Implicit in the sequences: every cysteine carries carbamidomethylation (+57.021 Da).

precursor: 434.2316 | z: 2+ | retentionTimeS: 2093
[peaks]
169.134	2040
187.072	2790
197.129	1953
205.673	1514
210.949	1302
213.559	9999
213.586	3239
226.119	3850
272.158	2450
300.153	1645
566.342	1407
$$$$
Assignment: GELAPQPVG
Estimated probability: 90%
Mods: none
Molecular formula: C38H62N10O13
Error: -1.3 ppm
Source protein: Cytochrome c oxidase subunit 2 (ctaC, P9WP69)
Taxon: Mycobacterium tuberculosis
Observed mass: 866.449 Da
Fragment assignments:
b2	187.072
y3	272.158
b3	300.153

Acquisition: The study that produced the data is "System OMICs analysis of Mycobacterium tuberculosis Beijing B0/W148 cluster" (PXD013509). Species of origin: Mycobacterium tuberculosis. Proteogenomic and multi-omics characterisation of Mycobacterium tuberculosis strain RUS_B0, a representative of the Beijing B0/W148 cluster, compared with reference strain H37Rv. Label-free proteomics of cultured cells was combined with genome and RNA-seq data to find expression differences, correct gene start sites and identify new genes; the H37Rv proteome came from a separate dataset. The sample: material: cells; medium: Middlebrook 7H9 with OADC; extract: whole-cell lysate, in-gel trypsin digest. The protease used was trypsin. The mass spectrometer was Q Exactive.